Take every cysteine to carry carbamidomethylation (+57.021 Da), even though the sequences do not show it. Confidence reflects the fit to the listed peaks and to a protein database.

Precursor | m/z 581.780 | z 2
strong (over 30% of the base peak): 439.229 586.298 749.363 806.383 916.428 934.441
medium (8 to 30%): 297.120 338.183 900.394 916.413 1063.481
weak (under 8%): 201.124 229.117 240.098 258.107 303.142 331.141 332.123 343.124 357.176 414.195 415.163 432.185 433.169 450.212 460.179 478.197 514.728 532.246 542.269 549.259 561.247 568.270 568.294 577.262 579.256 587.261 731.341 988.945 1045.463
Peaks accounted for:
- y2 +YR, 338.183
- y3 +T, 439.229
- y4 +F, 586.298
- y5 +Y, 749.363
- y6 +G, 806.383
- y7 +Q, 934.441
- y8 +E, 1063.481
- y8^2, 532.246
- b2 +VE, 229.117
- b3 +Q, 357.176
- b4 +G, 414.195
- b5 +Y, 577.262
- y4-H2O, 568.294
- y7-H2O, 916.428
- y8-H2O, 1045.463
- a2, 201.124
- int(EQ-H2O), 240.098
- int(EQ), 258.107
- int(EQGY), 478.197
Ranking:
#1 VEQGYFTYR: firm
Modifications: none
Explained intensity: 81%
Backbone bonds with an ion: 7 of 8
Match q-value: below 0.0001
Source protein: Transcriptional regulator xylR (xylR, A0A0H3CCI6)
Location: 228-236

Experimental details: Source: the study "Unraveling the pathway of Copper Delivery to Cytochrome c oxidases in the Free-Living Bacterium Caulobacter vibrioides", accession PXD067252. Species sampled: Caulobacter vibrioides NA1000. Recorded for this sample: strain: NA1000; material: whole cells. Enzymatic digestion was performed using trypsin. The data come from timsTOF Pro.